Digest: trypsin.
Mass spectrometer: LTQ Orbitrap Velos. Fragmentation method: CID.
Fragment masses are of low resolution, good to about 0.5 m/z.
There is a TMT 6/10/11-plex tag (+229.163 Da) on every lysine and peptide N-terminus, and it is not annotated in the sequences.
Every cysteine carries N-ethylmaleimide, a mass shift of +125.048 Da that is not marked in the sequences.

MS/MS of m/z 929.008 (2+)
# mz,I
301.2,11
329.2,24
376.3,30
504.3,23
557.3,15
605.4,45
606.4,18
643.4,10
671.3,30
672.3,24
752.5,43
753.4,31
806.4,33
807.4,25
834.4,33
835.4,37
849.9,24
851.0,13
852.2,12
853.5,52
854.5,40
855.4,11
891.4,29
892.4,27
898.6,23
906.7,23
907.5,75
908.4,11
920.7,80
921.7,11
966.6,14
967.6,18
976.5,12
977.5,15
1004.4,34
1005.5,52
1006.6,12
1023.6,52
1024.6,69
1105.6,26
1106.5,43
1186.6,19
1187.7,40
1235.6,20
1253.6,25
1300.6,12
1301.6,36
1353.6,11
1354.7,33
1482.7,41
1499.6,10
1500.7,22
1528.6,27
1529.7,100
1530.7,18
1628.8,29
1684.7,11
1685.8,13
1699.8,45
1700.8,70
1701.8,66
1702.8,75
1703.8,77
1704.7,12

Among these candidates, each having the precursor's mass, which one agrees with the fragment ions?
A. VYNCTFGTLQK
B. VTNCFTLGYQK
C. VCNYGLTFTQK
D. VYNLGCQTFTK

Candidate C: VCNYGLTFTQK.

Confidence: confident, 99%
Ion assignments:
a1 301.2
b1 329.2
y1 376.3
y2 504.3
b2 557.3
y3 605.4
y3+i 606.4
a3 643.4
b3 671.3
y4 752.5
a4 806.4
b4 834.4
y5 853.5
b5 891.4
y6 966.6
a6 976.5
b6 1004.4
y7 1023.6
b7 1105.6
y8 1186.6
b8-NH3 1235.6
y9 1300.6
b9 1353.6
y10 1528.6